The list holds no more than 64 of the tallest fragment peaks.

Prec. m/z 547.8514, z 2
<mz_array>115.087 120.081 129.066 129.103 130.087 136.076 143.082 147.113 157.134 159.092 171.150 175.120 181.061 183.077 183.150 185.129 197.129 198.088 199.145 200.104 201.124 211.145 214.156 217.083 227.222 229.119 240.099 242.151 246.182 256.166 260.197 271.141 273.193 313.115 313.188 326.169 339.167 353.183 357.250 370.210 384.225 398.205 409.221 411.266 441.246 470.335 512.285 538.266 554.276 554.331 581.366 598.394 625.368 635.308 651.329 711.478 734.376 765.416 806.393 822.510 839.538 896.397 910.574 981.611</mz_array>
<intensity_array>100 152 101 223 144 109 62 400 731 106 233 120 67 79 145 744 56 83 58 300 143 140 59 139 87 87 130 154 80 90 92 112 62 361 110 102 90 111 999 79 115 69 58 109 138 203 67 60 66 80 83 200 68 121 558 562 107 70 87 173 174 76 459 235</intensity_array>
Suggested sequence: LAAQLQIPIK
Probability correct: 99%
PTMs: none
Formula: C51H91N13O13
Calculated monoisotopic mass: 1093.6859 Da
Intensity explained: 63%
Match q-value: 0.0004
Precursor neutral mass: 1093.688 Da
Peptide ends: one end was not made by the enzyme
Labelled peaks:
147.113,y1
260.197,y2
357.250,y3
470.335,y4
598.394,y5
711.478,y6
839.538,y7
910.574,y8
981.611,y9
185.129,b2
256.166,b3
384.225,b4
625.368,b6
129.103,y1-18
130.087,y1-17
581.366,y5-17
822.510,y7-17
157.134,a2
115.087,int. AA-28
143.082,int. AA
183.150,int. IP-28
200.104,int. AQ
211.145,int. IP
214.156,int. QL-28
242.151,int. QL
271.141,int. AAQ
313.188,int. AQL
370.210,int. QLQ
441.246,int. AQLQ

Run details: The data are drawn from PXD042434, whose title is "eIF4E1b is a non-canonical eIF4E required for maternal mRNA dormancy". Source species: Danio rerio. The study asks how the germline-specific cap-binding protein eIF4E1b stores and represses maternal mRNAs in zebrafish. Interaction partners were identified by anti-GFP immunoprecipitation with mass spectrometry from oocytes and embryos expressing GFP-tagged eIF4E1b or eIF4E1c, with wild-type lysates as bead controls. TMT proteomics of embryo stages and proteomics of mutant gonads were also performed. Proteolysis: trypsin. How were the ions fragmented? By HCD.